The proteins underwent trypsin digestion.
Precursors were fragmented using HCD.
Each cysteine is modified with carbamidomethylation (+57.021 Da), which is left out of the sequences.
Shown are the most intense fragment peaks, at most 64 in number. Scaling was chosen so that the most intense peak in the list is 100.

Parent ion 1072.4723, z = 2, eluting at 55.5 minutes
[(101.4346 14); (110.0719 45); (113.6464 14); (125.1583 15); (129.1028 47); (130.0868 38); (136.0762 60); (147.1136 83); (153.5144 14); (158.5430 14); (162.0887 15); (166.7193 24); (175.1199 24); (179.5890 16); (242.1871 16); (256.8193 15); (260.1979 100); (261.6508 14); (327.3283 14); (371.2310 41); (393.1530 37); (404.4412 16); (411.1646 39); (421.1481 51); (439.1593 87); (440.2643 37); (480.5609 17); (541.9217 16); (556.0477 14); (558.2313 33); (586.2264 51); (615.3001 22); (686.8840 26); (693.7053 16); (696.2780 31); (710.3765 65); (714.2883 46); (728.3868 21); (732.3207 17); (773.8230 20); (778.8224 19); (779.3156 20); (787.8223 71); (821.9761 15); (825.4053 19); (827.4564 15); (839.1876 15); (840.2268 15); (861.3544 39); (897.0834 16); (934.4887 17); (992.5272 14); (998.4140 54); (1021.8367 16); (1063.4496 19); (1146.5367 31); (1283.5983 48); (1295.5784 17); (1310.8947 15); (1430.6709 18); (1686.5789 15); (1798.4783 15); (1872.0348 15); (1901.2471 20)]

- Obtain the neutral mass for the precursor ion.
  From (m/z − 1.00728) × 2 we get 2142.930 Da.

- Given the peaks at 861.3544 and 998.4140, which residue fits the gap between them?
  With a residue mass of 137.0589, histidine (H) matches the gap of 137.0596.

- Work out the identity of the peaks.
  260.20 y2
439.16 b4
147.11 y1
787.82 b14-18^2
710.38 y6
136.08 immonium Y
998.41 b8
586.23 b5
421.15 b4-18
1283.60 y11
129.10 y1-18
714.29 b6
110.07 immonium H
371.23 y3-18
411.16 a4
861.35 b7
130.09 y1-17
558.23 a5
1146.54 y10
696.28 b6-18
825.41 y7
1430.67 y12
242.19 y2-18

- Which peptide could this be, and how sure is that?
  * EN(deam)GHFQFHYSADGTYELK (confidence 99%)

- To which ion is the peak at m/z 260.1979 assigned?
  At m/z 260.1979 the ion is y2, which denotes the last 2 residues (LK), charge 1+.